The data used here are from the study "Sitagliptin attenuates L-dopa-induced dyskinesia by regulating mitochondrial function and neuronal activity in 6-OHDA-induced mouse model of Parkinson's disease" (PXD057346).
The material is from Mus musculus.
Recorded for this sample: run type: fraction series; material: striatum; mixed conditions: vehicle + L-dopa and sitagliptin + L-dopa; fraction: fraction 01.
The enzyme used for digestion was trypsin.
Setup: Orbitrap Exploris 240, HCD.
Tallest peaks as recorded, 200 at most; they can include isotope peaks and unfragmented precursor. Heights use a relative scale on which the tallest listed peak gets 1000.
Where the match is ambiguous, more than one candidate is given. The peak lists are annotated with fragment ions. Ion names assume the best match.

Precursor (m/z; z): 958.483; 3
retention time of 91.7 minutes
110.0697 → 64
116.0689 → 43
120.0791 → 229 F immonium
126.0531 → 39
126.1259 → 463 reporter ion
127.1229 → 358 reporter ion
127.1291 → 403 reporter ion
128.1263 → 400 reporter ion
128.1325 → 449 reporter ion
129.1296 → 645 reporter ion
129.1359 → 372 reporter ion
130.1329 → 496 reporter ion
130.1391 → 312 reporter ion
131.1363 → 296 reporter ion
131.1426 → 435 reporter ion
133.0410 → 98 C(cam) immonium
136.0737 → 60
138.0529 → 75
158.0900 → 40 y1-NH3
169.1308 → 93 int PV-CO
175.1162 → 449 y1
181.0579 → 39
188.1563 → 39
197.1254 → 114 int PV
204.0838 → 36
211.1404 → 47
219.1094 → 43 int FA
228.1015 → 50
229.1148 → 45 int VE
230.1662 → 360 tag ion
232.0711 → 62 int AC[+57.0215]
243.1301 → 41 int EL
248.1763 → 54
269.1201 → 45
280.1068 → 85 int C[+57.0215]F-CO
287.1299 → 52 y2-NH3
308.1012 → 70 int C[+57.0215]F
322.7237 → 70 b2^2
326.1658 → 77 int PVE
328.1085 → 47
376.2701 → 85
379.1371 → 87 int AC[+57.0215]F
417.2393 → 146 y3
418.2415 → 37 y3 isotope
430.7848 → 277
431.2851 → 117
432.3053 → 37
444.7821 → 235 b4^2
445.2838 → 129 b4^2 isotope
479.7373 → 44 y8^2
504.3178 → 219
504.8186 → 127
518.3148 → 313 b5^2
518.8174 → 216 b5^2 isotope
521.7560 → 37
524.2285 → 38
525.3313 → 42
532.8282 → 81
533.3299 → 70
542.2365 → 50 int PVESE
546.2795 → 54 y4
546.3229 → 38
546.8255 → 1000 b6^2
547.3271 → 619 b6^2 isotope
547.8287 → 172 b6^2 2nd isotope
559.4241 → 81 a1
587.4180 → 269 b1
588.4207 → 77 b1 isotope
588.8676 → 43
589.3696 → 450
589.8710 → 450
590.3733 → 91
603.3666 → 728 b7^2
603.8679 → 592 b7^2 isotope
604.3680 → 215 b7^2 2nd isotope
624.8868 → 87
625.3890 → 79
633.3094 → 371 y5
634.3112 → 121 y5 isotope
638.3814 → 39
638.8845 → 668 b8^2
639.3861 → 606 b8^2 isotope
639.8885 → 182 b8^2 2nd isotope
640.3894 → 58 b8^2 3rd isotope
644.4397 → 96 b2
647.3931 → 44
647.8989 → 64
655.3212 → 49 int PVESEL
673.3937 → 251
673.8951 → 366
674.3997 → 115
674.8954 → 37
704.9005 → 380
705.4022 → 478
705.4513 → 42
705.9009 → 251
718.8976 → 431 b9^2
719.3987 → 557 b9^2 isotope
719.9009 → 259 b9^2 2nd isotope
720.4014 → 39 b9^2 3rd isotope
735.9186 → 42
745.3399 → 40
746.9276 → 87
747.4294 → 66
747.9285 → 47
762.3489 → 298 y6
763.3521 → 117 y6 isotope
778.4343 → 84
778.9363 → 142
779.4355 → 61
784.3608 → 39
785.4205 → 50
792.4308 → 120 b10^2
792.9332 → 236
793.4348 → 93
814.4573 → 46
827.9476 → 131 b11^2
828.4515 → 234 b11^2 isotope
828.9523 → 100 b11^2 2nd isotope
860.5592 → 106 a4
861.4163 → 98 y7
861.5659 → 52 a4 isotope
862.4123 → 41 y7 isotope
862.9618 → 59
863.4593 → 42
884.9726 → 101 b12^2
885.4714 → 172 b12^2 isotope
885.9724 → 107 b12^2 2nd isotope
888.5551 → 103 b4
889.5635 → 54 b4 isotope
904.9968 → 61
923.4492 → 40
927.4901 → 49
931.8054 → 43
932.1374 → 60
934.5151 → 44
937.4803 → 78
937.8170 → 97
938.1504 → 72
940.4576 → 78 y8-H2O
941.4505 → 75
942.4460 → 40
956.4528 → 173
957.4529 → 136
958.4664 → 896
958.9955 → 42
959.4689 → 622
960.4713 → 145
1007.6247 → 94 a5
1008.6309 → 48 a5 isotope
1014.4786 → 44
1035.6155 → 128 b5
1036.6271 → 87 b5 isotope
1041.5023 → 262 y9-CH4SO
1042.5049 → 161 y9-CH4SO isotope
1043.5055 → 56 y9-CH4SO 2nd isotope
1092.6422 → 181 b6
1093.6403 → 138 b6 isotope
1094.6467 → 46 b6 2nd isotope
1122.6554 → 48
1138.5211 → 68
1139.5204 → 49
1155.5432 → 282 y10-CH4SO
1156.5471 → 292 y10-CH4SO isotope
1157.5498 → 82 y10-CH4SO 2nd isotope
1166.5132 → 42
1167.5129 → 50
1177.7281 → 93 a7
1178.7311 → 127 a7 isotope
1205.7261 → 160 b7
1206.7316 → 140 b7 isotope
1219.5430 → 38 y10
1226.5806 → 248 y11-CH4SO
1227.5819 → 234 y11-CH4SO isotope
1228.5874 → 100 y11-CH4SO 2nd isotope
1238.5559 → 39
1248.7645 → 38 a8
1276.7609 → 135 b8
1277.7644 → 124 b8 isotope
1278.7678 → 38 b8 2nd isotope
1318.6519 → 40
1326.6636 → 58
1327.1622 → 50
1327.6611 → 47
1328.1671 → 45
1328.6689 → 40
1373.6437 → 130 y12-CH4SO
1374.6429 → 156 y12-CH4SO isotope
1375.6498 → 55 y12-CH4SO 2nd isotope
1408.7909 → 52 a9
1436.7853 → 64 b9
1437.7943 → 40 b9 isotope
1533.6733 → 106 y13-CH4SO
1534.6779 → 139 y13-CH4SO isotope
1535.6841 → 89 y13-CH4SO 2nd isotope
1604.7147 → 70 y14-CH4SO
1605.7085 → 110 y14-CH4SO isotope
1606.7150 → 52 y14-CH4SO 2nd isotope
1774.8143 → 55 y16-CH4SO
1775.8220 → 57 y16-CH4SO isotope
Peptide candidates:
  [+229.1629]-K[+229.1629]GPFFGLAC[+57.0215]FANM[+15.9949]PVESELER (confident)
Modifications: a TMT 6/10/11-plex tag on the N-terminus, a TMT 6/10/11-plex tag on K1, carbamidomethylation on C9 and oxidation on M13 | Formula: C124[13C]8H203N29[15N]2O36S2 | Backbone bonds with an ion: 18 of 20 | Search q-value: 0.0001 | Organism: Mus musculus | Precursor neutral mass: 2872.427 Da | Order not shown by the fragments: P3-F4, L19-E20